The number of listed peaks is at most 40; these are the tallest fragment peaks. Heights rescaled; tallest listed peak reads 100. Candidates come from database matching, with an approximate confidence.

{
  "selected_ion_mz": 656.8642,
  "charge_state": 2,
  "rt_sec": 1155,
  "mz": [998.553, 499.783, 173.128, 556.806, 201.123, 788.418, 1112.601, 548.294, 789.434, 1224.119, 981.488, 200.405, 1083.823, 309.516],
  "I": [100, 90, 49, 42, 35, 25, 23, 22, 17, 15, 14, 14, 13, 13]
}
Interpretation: SLNPIEENIRK
Assignment confidence: 0.90
Other possibilities: none in contention
Elemental formula: C56H97N17O19; Calculated monoisotopic mass: 1311.7147 Da; Backbone bonds with an ion: 3 of 10; Neutral mass: 1311.714 Da
Assignments: {"173.128": "a2", "201.123": "b2", "499.783": "y8^2+", "548.294": "y9-NH3^2+", "556.806": "y9^2+", "788.418": "y6", "998.553": "y8", "1112.601": "y9"}

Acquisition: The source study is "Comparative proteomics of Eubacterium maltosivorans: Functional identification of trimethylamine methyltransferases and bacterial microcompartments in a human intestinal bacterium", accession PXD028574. The sample comes from Eubacterium maltosivorans. The protease here was trypsin. The mass spectrometer used was Orbitrap Exploris 480, with HCD as the fragmentation method.